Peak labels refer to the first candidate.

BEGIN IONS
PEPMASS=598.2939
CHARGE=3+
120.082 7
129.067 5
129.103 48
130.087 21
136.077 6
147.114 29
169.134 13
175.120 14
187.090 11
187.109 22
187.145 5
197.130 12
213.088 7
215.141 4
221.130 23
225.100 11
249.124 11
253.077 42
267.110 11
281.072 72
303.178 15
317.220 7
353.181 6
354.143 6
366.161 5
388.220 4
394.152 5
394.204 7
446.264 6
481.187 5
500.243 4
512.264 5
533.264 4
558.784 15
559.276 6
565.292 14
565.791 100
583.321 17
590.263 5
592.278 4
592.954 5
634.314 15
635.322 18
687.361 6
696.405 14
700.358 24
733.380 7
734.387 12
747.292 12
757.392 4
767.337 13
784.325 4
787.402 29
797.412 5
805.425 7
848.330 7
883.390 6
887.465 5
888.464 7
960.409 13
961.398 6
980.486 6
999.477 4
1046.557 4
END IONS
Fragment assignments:
| m/z | ion |
|---|---|
| 147.114 | y1 +K |
| 317.220 | y3 +GL |
| 446.264 | y4 +E |
| 583.321 | y5 +H |
| 696.405 | y6 +L |
| 1046.557 | y9 +VNH |
| 700.358 | y12++ +SHE |
| 281.072 | b2 +C(pyrocam)H |
| 394.152 | b3 +I |
| 481.187 | b4 +S |
| 747.292 | b6 +HE |
| 960.409 | b8 +VN |
| 767.337 | b13++ |
| 129.103 | y1-H2O |
| 130.087 | y1-NH3 |
| 253.077 | a2 |
| 366.161 | a3 |
| 592.278 | prec-H2O+++ |
| 354.143 | internal SHE |
Likeliest peptide: C(pyrocam)HISHEVNHLHEGLK, probability 75%
Precursor neutral mass: 1791.860 Da

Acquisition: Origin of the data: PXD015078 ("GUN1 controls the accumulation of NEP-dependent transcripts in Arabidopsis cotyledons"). The sample was sourced from Arabidopsis thaliana. Recorded for this sample: strain: Col-0; genotype: wild type; material: seedlings (cotyledons); treatment: lincomycin; time: 6 days after sowing; extract: soluble protein fraction. Digestion of the proteins employed trypsin. Instrument of acquisition: Q Exactive.